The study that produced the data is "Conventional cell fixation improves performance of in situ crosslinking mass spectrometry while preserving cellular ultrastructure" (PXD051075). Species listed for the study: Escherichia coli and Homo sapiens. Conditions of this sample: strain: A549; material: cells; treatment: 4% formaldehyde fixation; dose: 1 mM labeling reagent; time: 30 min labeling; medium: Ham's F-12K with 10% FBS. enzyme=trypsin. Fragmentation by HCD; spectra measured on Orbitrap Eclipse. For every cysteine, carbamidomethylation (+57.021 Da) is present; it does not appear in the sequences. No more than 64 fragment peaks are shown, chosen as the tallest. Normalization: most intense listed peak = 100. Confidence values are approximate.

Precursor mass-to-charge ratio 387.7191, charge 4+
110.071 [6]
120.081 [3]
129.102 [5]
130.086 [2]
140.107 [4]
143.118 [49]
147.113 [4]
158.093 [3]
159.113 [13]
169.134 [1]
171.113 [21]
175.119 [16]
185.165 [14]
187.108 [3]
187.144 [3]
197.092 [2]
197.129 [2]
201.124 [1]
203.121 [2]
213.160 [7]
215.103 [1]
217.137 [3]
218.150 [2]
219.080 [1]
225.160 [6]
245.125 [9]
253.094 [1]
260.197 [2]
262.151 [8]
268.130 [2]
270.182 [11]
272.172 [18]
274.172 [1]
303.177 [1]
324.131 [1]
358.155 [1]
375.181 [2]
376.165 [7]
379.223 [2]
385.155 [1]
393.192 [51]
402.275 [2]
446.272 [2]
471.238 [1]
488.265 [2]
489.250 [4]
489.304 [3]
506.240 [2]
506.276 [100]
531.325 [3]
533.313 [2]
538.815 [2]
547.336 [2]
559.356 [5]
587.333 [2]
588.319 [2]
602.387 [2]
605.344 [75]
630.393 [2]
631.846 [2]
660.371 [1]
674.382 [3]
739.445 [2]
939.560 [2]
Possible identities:
1. VSVADHSLHLSK[Propionyl]AK, 0.40
Precursor neutral mass: 1546.847 Da
Fragment ions:
110.071 Imm-H
129.102 y1-H2O
130.086 y1-NH3
147.113 y1
159.113 a2
187.108 b2
201.124 y2-NH3
218.150 y2
402.275 y3
489.304 y4
538.815 y9 2+
602.387 y5
631.846 y11 2+
739.445 y6
939.560 y8